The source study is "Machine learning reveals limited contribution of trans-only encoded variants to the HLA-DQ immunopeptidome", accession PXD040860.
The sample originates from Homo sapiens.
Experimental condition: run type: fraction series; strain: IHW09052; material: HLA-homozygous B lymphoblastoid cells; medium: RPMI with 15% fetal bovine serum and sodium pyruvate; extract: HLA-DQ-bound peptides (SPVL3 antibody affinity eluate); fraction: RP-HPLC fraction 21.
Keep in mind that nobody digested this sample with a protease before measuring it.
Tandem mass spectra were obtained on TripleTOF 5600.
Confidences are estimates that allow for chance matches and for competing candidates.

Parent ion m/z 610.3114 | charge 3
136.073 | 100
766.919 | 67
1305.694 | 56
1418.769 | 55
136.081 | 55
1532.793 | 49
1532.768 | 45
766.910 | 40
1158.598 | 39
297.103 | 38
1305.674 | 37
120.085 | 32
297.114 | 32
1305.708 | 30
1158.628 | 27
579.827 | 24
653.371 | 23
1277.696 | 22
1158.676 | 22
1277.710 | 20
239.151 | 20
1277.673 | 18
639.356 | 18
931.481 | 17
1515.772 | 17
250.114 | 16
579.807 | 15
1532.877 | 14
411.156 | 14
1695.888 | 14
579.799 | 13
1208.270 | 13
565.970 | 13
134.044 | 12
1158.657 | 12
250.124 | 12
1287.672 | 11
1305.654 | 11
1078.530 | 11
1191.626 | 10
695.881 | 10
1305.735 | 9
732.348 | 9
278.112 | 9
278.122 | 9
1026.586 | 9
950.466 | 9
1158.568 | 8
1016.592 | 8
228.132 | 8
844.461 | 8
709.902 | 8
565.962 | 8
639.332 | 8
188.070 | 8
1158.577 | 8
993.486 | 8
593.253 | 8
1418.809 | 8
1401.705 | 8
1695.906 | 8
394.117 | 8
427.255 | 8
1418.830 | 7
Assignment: INKAIRSSSSNFLNYD, probability 0.90
Modified residues: none
Molecular formula: C79H125N23O27
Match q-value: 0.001
Organism: Homo sapiens
Measured neutral mass: 1827.912 Da
Residues whose order the peaks leave open: I1-N2, K3-N11
Peak identities:
136.073 | 100 Imm-Y
766.919 | 67 ?
1305.694 | 56 b12
1418.769 | 55 b13
136.081 | 55 ?
1532.793 | 49 b14
1532.768 | 45 ?
766.910 | 40 b14^2
1158.598 | 39 ?
297.103 | 38 y2
1305.674 | 37 ?
120.085 | 32 ?
297.114 | 32 ?
1305.708 | 30 ?
1158.628 | 27 b11
579.827 | 24 ?
653.371 | 23 ?
1277.696 | 22 a12
1158.676 | 22 ?
1277.710 | 20 ?
239.151 | 20 ?
1277.673 | 18 ?
639.356 | 18 ?
931.481 | 17 ?
1515.772 | 17 b14-NH3
250.114 | 16 ?
579.807 | 15 b11^2
1532.877 | 14 ?
411.156 | 14 y3
1695.888 | 14 b15
579.799 | 13 ?
1208.270 | 13 ?
565.970 | 13 ?
134.044 | 12 y1
1158.657 | 12 ?
250.124 | 12 ?
1287.672 | 11 b12-H2O
1305.654 | 11 ?
1078.530 | 11 ?
1191.626 | 10 ?
695.881 | 10 ?
1305.735 | 9 ?
732.348 | 9 ?
278.112 | 9 ?
278.122 | 9 ?
1026.586 | 9 b10-H2O
950.466 | 9 ?
1158.568 | 8 ?
1016.592 | 8 ?
228.132 | 8 b2
844.461 | 8 ?
709.902 | 8 b13^2
565.962 | 8 ?
639.332 | 8 ?
188.070 | 8 ?
1158.577 | 8 ?
993.486 | 8 ?
593.253 | 8 ?
1418.809 | 8 ?
1401.705 | 8 ?
1695.906 | 8 ?
394.117 | 8 y3-NH3
427.255 | 8 b8-NH3^2
1418.830 | 7 ?